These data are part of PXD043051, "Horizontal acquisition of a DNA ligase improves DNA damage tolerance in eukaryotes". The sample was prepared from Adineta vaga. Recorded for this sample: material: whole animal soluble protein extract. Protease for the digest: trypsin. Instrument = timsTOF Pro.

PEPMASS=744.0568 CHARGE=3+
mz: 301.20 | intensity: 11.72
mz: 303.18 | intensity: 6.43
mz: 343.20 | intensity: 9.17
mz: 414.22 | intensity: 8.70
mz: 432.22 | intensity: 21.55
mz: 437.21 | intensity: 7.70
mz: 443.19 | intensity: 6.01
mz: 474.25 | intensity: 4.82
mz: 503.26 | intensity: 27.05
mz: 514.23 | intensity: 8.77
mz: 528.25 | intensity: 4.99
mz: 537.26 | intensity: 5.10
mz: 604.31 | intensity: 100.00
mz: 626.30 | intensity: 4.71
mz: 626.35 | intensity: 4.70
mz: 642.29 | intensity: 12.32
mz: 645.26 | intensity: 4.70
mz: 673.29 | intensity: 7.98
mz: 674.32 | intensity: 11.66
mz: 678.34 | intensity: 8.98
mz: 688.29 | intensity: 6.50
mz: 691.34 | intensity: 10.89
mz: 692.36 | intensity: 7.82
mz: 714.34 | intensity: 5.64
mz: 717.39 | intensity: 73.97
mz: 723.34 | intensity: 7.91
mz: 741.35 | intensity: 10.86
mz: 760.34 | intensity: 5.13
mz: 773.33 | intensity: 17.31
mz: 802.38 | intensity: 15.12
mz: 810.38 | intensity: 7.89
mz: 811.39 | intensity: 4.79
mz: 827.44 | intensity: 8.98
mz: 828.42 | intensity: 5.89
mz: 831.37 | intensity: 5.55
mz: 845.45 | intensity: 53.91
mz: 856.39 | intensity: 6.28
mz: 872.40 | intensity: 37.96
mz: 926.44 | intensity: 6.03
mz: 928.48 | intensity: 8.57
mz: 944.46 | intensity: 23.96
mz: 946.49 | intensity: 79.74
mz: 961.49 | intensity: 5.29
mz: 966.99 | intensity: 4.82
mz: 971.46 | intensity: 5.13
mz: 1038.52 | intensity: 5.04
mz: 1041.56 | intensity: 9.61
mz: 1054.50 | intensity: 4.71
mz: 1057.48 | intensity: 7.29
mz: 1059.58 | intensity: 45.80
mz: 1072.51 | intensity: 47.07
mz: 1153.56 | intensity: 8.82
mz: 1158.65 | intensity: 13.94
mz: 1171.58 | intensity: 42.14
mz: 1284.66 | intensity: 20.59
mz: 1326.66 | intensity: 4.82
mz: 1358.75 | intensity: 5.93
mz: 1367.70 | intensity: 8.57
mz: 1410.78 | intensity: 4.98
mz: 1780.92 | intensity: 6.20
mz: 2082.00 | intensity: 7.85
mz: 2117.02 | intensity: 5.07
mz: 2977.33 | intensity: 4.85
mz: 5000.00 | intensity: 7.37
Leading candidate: ISVMGGEQAAQVLTQITAEQR, probability 99%
Formula: C93H160N28O33S; Theoretical neutral mass: 2229.1423 Da; Intensity explained: 71%; Bond coverage: 12 of 20; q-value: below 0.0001; Neutral mass: 2229.149 Da; Stretches of unproven order: I1-E7, Q20-R21
Assignments: 604.31 y5 | 946.49 y8 | 717.39 y6 | 845.45 y7 | 1072.51 b11 | 1059.58 y9 | 1171.58 b12 | 503.26 y4 | 944.46 b10 | 432.22 y3 | 1284.66 b13 | 802.38 b8 | 1158.65 y10 | 674.32 b7 | 1041.56 y9-H2O | 343.20 LTQ internal | 827.44 y7-H2O | 1153.56 b12-H2O | 414.22 y7-H2O++ | 928.48 y8-H2O | 1367.70 b14-H2O | 303.18 y2 | 856.39 b9-NH3 | 1780.92 b18-H2O | 926.44 b10-H2O | 828.42 y7-NH3 | 1410.78 y13-H2O | 1054.50 b11-H2O